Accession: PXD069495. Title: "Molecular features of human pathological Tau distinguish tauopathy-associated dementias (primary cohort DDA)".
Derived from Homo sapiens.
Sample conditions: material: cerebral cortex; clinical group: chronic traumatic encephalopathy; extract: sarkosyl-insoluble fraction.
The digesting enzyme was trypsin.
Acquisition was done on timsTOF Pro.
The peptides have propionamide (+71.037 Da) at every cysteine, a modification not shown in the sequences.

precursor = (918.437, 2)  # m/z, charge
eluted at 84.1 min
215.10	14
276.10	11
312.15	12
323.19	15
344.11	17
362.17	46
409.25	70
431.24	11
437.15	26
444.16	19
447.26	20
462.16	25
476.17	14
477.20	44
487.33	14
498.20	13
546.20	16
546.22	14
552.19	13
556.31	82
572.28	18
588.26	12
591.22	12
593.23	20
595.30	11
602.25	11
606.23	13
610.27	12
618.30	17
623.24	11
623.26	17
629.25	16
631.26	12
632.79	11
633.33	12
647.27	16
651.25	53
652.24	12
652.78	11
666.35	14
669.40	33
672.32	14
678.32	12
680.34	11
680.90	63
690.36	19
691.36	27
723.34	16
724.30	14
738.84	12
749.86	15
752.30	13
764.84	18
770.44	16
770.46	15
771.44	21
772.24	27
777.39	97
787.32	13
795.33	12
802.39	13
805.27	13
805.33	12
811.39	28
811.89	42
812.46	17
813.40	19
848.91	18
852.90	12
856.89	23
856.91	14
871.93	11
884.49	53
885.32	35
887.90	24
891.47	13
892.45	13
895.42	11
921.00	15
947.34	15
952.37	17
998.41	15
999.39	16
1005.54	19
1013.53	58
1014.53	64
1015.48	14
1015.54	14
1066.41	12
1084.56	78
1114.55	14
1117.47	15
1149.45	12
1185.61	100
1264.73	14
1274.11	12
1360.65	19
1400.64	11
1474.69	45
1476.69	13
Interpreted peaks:
- b2, 215.10
- b3, 362.17
- y3, 409.25
- internal FDC, 437.15
- internal DCTA, 462.16
- b4, 477.20
- y4, 556.31
- b5, 651.25
- y5, 669.40
- y11(2+), 680.34
- a6, 724.30
- b6, 752.30
- y6, 770.44
- y13-H2O(2+), 802.39
- y13(2+), 811.39
- y13(2+) isotope, 811.89
- y7, 884.49
- b8, 952.37
- y8, 1013.53
- y8 isotope, 1014.53
- b9, 1066.41
- y9, 1084.56
- b10-H2O, 1149.45
- y10, 1185.61
- y12, 1474.69
Plausible peptides:
  DVFDCTAENTLFYVK	99%
Formula: C83H122N18O27S
Monoisotopic mass: 1834.8448 Da
Share of listed intensity explained: 43%
Bond coverage: 11 of 14
From protein: P2Y purinoceptor 12 (P2RY12, Q9H244)
Residues: 266-280
Taxon: Homo sapiens
Measured neutral mass: 1834.859 Da
Stretches of unproven order: D1-V2, Y13-K15